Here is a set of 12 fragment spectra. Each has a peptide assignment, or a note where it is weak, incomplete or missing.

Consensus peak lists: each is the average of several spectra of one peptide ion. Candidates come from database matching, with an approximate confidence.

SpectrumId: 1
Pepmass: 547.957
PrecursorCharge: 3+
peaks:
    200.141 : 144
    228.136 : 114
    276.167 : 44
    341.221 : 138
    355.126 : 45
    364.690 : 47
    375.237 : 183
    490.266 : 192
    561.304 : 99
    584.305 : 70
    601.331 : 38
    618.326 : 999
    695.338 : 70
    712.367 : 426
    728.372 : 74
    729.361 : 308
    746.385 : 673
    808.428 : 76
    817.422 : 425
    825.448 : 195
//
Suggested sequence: NLLQDQLAQGADVTR [confident, 99%]
Order taken from the database: N1-L2, Q4-D5, T14-R15
Assigned peaks: a2 200.141, b2 228.136, y2 276.167, b3 341.221, y7-H2O++ 364.690, y3 375.237, y4 490.266, y5 561.304, b5 584.305, y6 618.326, b6-NH3 695.338, b6 712.367, y7-H2O 728.372, y7-NH3 729.361, y7 746.385, b7-NH3 808.428, y8 817.422, b7 825.448

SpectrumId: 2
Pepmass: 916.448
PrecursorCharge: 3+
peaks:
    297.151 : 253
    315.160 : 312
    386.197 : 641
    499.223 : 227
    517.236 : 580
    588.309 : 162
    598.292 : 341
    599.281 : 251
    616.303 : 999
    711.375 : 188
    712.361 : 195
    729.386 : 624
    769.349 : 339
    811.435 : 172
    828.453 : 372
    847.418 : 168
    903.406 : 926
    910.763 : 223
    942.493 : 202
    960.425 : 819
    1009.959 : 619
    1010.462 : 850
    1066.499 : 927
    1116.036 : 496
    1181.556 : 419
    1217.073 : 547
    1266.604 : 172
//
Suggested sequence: NTVAMVIVNPGNPC(cam)GNVYSYEHLAK [probable, 90%]
Order taken from the database: N1-T2, P10-N12, P13-Y18, S19-K25
Assigned peaks: b3-H2O 297.151, b3 315.160, b4 386.197, b5-H2O 499.223, b5 517.236, a6 588.309, b6-H2O 598.292, b6-NH3 599.281, b6 616.303, b7-H2O 711.375, b7-NH3 712.361, b7 729.386, y13++ 769.349, b8 828.453, y7 847.418, y16++ 903.406, prec-NH3+++ 910.763, b9 942.493, y17++ 960.425, y18++ 1009.959, y18++ isotope 1010.462, y19++ 1066.499, y20++ 1116.036, y21++ 1181.556, y22++ 1217.073, y23++ 1266.604

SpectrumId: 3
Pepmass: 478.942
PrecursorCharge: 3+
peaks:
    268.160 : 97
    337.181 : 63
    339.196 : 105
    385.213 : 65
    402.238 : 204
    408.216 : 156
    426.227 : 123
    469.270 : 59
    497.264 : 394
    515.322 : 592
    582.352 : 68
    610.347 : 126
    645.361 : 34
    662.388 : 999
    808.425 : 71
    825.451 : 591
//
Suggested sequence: PVAASAIYFLNLR [confident, 99%]
Order taken from the database: P1-A3, N11-R13
Assigned peaks: b3 268.160, b4 339.196, y3-NH3 385.213, y3 402.238, b5-H2O 408.216, b5 426.227, a6 469.270, b6 497.264, y4 515.322, a7 582.352, b7 610.347, y5-NH3 645.361, y5 662.388, y6-NH3 808.425, y6 825.451

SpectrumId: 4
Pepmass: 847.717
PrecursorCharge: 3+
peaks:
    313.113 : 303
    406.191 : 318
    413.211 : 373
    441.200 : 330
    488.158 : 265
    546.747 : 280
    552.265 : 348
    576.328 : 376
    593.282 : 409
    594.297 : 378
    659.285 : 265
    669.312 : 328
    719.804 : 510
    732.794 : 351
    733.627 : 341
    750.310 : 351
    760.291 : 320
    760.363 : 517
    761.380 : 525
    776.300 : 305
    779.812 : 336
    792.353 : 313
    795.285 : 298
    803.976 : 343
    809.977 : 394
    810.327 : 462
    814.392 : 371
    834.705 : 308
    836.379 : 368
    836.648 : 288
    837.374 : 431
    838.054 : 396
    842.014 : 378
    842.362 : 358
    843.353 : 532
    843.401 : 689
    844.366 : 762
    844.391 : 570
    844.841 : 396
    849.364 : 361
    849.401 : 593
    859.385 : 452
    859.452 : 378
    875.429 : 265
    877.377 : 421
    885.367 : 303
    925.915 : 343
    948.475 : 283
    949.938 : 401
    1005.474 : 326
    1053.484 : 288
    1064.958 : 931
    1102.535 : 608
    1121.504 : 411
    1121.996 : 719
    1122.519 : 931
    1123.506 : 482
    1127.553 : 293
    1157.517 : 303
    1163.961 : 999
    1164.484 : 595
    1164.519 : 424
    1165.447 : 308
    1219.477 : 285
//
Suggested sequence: NNALFDISTEHPPTYYEDMQR [possible, 60%]
Assigned peaks: b4 413.211, b14-H2O++ 760.363, b15-NH3++ 842.362, b8 875.429, y14++ 877.377, y17++ 1064.958, y18++ 1121.504, y18++ isotope 1121.996

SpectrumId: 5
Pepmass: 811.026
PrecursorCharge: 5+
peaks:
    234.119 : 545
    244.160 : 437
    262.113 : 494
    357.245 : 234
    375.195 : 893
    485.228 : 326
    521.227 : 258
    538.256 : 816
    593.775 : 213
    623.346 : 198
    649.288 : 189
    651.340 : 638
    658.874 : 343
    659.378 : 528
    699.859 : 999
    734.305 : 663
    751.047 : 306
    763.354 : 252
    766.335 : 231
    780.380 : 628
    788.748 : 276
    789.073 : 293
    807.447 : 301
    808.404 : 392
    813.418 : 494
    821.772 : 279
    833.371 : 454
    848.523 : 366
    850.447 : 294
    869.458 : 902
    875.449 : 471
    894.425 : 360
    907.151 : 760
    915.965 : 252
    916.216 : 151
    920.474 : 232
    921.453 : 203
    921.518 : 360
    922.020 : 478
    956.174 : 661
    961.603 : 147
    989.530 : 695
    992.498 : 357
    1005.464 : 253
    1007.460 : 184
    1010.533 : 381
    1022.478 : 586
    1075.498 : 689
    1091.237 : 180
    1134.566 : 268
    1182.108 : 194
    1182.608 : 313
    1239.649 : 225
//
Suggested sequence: NFIYIENQYFLGSSYGWKPEGIKPEEIGALHLIPK [probable, 90%]
Order taken from the database: N1-F2, S13-K23, P24-E26, G28-L32, P34-K35
Assigned peaks: a2 234.119, y2 244.160, b2 262.113, y3 357.245, b3 375.195, int. IENQ 485.228, b4-NH3 521.227, b4 538.256, a5 623.346, b5 651.340, y12++ 658.874, y12++ isotope 659.378, b6-NH3 763.354, b6 780.380, y8 848.523, y23+++ 850.447, y24+++ 869.458, b7 894.425, y25+++ 907.151, y26+++ 956.174, y9 961.603, b8-NH3 1005.464, y27+++ 1010.533, b8 1022.478, y29+++ 1091.237

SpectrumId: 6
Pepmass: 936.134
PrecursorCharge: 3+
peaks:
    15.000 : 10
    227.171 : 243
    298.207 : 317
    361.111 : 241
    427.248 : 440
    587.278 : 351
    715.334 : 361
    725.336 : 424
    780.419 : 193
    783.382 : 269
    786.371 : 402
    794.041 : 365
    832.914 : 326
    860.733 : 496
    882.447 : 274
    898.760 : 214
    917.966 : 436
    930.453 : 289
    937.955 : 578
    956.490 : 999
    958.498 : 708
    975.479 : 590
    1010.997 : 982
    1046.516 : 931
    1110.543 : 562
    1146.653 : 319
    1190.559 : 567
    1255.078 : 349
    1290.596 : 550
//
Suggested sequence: LIAEC(cam)QAADAVVLTYAC(cam)DRPATLER [probable, 90%]
Order taken from the database: L13-R25
Assigned peaks: b2 227.171, b3 298.207, int. AEC(cam) 361.111, b4 427.248, b5 587.278, b6 715.334, y13++ 783.382, b7 786.371, y14++ 832.914, y23+++ 860.733, y15++ 882.447, y16++ 917.966, prec-NH3+++ 930.453, y17++ 975.479, y18++ 1010.997, y19++ 1046.516, y20++ 1110.543, y21++ 1190.559, y22++ 1255.078, y23++ 1290.596

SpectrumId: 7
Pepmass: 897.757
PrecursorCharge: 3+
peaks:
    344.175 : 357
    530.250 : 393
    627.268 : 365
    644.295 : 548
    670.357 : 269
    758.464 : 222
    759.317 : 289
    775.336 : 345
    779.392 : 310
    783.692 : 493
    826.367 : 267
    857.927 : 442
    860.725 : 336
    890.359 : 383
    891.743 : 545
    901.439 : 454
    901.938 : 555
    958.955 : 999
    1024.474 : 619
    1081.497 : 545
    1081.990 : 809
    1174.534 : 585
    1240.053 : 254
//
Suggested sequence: LTEWNMDSGTSMSC(cam)PHVSGIAAVIK [probable, 90%]
Order taken from the database: L1-T2, G9-V17, S18-K25
Assigned peaks: b3 344.175, b4 530.250, b5-NH3 627.268, b5 644.295, y8 758.464, b6 775.336, y23+++ 826.367, y17++ 857.927, b7 890.359, prec-H2O+++ 891.743, y18++ 901.439, y18++ isotope 901.938, y19++ 958.955, y20++ 1024.474, y21++ 1081.497, y21++ isotope 1081.990, y22++ 1174.534

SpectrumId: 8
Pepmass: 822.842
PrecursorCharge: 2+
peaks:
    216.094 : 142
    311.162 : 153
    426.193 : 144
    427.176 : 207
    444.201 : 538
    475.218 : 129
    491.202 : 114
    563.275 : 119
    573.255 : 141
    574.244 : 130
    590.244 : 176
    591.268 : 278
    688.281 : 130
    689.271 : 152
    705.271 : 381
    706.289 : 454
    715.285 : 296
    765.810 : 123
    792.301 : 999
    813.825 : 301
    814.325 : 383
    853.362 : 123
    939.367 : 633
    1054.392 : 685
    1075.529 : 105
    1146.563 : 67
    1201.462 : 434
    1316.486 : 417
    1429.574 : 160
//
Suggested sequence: NTLDFDFSDDNEGR [confident, 99%]
Order taken from the database: N11-R14
Assigned peaks: b2 216.094, b3-H2O 311.162, b4-H2O 426.193, b4-NH3 427.176, b4 444.201, y4 475.218, int. LDFD 491.202, a5 563.275, b5-H2O 573.255, b5-NH3 574.244, y5 590.244, b5 591.268, b6-H2O 688.281, b6-NH3 689.271, y6 705.271, b6 706.289, y12++ 715.285, y13++ 765.810, y7 792.301, prec-H2O++ 813.825, prec-NH3++ 814.325, b7 853.362, y8 939.367, y9 1054.392, y10 1201.462, y11 1316.486, y12 1429.574

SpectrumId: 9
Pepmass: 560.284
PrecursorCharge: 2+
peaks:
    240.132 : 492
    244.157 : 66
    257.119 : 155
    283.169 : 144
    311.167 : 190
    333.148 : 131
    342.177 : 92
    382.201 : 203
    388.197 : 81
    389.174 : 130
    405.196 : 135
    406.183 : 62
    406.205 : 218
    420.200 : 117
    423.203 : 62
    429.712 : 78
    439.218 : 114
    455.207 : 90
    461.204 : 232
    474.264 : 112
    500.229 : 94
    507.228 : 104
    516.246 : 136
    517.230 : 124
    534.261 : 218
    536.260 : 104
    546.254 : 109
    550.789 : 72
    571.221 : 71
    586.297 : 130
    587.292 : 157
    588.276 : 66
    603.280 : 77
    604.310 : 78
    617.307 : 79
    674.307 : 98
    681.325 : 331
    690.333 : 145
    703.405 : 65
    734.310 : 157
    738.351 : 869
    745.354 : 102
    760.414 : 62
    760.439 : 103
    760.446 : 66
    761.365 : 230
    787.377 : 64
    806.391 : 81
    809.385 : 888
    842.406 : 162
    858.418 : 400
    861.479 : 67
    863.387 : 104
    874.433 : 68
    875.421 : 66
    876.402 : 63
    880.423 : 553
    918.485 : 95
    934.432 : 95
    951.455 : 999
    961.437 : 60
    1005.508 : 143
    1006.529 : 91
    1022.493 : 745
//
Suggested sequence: PAAAAGFQQMK [confident, 99%]
Order taken from the database: M10-K11
Assigned peaks: b3 240.132, int. QQ 257.119, a4 283.169, b4 311.167, int. GFQ 333.148, b5 382.201, y3-H2O 388.197, y3-NH3 389.174, y7++ 405.196, y3 406.205, b6 439.218, int. GFQQ 461.204, y4-H2O 516.246, y4-NH3 517.230, y4 534.261, b7 586.297, y5 681.325, y6 738.351, y7 809.385, b9 842.406, y8-NH3 863.387, y8 880.423, y9-NH3 934.432, y9 951.455, y10 1022.493

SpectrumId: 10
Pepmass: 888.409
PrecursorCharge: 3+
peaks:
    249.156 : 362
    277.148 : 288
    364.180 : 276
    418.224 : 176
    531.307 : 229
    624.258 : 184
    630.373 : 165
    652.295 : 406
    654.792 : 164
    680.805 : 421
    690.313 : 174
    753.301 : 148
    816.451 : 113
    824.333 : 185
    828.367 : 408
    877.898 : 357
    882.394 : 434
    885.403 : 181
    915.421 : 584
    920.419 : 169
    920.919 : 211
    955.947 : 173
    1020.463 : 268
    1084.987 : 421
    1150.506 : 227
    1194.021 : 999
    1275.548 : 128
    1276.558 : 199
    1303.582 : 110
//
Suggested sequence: LYSMEEAALHNTPDDC(cam)WVIVDGK [confident, 99%]
Order taken from the database: A8-L9, H10-T12, P13-C16, V20-K23
Assigned peaks: a2 249.156, b2 277.148, b3 364.180, y4 418.224, y5 531.307, b5 624.258, y6 630.373, y11++ 652.295, b12++ 680.805, b6 753.301, y7 816.451, b7 824.333, y14++ 828.367, prec-H2O+++ 882.394, y16++ 920.419, y16++ isotope 920.919, y17++ 955.947, y18++ 1020.463, y19++ 1084.987, y20++ 1150.506, y21++ 1194.021, y22++ 1275.548, y11 1303.582

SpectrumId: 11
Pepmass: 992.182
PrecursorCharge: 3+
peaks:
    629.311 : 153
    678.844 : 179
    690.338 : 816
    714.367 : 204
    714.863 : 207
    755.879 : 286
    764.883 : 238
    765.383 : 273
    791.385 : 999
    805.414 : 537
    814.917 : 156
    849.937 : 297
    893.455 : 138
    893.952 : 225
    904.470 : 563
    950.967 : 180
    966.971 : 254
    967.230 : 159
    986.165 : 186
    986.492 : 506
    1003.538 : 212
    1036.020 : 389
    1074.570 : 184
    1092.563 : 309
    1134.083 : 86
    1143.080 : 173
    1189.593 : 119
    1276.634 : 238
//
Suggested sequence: LGPNNPAAHAASGVVATVASDAVLTPMDTVK [probable, 90%]
Order taken from the database: L1-V14, V18-A19, P26-K31
Assigned peaks: b14++ 629.311, b15++ 678.844, y6 690.338, b16++ 714.367, y14-H2O++ 714.863, b17-H2O++ 755.879, b17++ 764.883, y15-H2O++ 765.383, y7 791.385, b18-H2O++ 805.414, b19++ 849.937, b20++ 893.455, b20++ isotope 893.952, y8 904.470, b21++ 950.967, prec-H2O+++ 986.165, b22++ 986.492, y9 1003.538, b23++ 1036.020, y10 1074.570, b24++ 1092.563, b25-H2O++ 1134.083, b25++ 1143.080, y11 1189.593, y12 1276.634

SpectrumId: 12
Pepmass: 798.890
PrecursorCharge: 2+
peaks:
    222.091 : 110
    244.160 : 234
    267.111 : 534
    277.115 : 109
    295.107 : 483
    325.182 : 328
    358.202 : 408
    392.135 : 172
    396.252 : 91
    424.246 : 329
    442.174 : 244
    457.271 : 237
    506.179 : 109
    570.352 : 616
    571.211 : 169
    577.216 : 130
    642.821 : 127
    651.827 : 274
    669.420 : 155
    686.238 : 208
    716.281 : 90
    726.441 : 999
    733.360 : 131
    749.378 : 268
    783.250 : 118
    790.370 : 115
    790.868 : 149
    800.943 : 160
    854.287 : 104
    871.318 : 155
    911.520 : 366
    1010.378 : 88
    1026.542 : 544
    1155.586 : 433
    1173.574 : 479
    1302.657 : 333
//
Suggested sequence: MYFEDNAGVIVNPK [confident, 99%]
Order taken from the database: N6-A7, P13-K14
Assigned peaks: y2 244.160, a2 267.111, int. FE 277.115, b2 295.107, y3 358.202, int. FED 392.135, int. IVNP 424.246, b3 442.174, y4 457.271, int. FEDN 506.179, y5 570.352, b4 571.211, y12-H2O++ 642.821, y12++ 651.827, y6 669.420, b5 686.238, y7 726.441, y13++ 733.360, b6-NH3 783.250, prec-NH3++ 790.370, prec-NH3++ isotope 790.868, b7-NH3 854.287, b7 871.318, y9 911.520, b9-NH3 1010.378, y10 1026.542, y11 1155.586, y12 1302.657

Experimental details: Organism of origin: Zea mays. For these spectra the fragmentation method was CID.